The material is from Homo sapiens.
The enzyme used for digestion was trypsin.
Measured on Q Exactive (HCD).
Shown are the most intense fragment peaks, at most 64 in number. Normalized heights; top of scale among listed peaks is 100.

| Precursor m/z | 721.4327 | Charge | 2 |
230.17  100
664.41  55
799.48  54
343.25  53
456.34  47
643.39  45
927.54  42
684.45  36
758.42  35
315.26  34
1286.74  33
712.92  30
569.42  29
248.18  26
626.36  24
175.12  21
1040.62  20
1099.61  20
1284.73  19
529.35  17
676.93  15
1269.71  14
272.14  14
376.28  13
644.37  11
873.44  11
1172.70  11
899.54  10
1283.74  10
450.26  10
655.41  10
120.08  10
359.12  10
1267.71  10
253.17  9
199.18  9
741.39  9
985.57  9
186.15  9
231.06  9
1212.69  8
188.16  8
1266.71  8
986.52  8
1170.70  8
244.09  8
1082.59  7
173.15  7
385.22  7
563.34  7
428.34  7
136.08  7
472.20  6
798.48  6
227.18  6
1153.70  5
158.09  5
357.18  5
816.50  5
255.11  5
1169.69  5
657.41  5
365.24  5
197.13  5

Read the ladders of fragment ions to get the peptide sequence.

The precursor's neutral mass is 1440.851 Da, given m/z 721.4327 and charge 2+.

y ions: C-terminus first, starting mass water plus a proton (19.018):
y? 643.39: +624.37 = unidentified residues
y? 758.42: +115.03 = D
y? 873.44: +115.02 = D
y? 986.52: +113.08 = L/I
y? 1099.61: +113.09 = L/I
From: last y ion; to: whole peptide (MH+); difference: 342.25 = L/I with the terminal +229.16

Start at 1.007 (a proton) and follow the b series from the N-terminus:
b1 343.25: +342.24 = L/I with the terminal +229.16
b2 456.34: +113.09 = L/I
b3 569.42: +113.08 = L/I
b4 684.45: +115.03 = D
b5 799.48: +115.03 = D
b6 927.54: +128.06 = Q
b7 1040.62: +113.08 = L/I
b8 1153.70: +113.08 = L/I
Last b -> MH+ - H2O (whole peptide): 270.15 = tentatively N + R, order unknown

Together the steps give [+229.1629]-LLLDDQLL<gap 270.15>, with each open stretch written as its mass. I and L are not distinguished.

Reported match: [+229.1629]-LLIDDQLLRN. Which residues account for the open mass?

270.15: RN, 270.144 by calculation
The whole peptide comes to 1440.850 Da, against 1440.851 measured.

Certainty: 99%
Peaks accounted for: int LI-CO = 199.18, int LI = 227.18, cleaved tag = 230.17, int DD = 231.06, int DQ = 244.09, y2-NH3 = 272.14, a1 = 315.26, b1 = 343.25, int DQL = 357.18, int DDQ = 359.12, y3-NH3 = 385.22, a2 = 428.34, b2 = 456.34, int IDDQ = 472.20, b3 = 569.42, y5-NH3 = 626.36, y5 = 643.39, b9++ = 655.41, b4 = 684.45, parent-NH3++ = 712.92, y6-NH3 = 741.39, y6 = 758.42, b5 = 799.48, y7 = 873.44, a6 = 899.54, b6 = 927.54, y8 = 986.52, b7 = 1040.62, y9-NH3 = 1082.59, y9 = 1099.61, b8 = 1153.70